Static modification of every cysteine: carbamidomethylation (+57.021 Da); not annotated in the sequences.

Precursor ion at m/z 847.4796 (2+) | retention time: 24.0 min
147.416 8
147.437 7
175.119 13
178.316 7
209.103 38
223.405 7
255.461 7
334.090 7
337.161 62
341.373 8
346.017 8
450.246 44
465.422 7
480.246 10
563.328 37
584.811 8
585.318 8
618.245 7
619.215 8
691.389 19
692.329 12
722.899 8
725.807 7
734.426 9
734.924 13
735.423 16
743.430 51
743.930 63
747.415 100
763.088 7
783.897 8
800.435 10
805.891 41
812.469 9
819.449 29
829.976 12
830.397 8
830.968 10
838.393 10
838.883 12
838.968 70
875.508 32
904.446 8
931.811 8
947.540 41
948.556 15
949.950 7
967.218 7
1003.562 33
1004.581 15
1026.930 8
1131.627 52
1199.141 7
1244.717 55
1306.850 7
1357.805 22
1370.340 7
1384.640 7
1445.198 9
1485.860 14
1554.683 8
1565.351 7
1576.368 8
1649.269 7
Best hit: AHQILQQKPAQYLR [99%]
Mods: none
Theoretical neutral mass: 1692.9424 Da
Precursor mass error: +1.3 ppm
Matched intensity: 67%
Backbone bonds with an ion: 8 of 13
Precursor neutral mass: 1692.945 Da
Marked peaks: y1 = 175.119 | b2 = 209.103 | b3 = 337.161 | b4 = 450.246 | b5 = 563.328 | b6 = 691.389 | y12-NH3^2+ = 734.924 | y12-NH3^2+ M+1 = 735.423 | y12^2+ = 743.430 | y12^2+ M+1 = 743.930 | y6 = 747.415 | b7 = 819.449 | precursor-NH3^2+ = 838.968 | y7 = 875.508 | b8 = 947.540 | y8 = 1003.562 | y9 = 1131.627 | y10 = 1244.717 | y11 = 1357.805 | y12 = 1485.860

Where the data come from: Conditions of this sample: run type: standard. The spectra were recorded with HCD fragmentation. The peptides are synthetic standards.